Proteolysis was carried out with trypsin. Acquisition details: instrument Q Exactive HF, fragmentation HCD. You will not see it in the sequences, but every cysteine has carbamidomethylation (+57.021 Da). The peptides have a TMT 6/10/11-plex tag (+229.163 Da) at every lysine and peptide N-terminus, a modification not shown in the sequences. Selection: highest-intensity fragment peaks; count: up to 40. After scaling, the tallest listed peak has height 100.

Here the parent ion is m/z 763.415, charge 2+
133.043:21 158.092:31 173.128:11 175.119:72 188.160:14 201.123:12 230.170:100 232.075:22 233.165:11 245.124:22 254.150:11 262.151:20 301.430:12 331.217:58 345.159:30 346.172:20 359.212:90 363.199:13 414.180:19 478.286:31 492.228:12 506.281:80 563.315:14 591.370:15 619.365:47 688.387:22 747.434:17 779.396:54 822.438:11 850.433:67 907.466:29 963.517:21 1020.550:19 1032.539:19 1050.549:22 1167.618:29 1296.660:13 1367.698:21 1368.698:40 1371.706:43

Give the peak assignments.
y1: 175.119
y2: 262.151
y3: 363.199
y5: 563.315
y7: 747.434
y8: 907.466
y9: 1020.550
y10: 1167.618
b1: 359.212
b2: 506.281
b3: 619.365
b4: 779.396
b5: 850.433
b6: 963.517
b7: 1050.549
y1-NH3: 158.092
y2-NH3: 245.124
y3-NH3: 346.172
b7-H2O: 1032.539
a1: 331.217
a2: 478.286
a3: 591.370
a5: 822.438
internal LS-CO: 173.128
internal LS: 201.123
internal CA: 232.075
internal ICA: 345.159
internal FICA: 492.228
C(cam) immonium: 133.043
intact tag: 230.170

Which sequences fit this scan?
EFICALSITSR (99%)

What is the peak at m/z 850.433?
That peak, m/z 850.433, is b5: the first 5 residues (EFICA), charge 1+.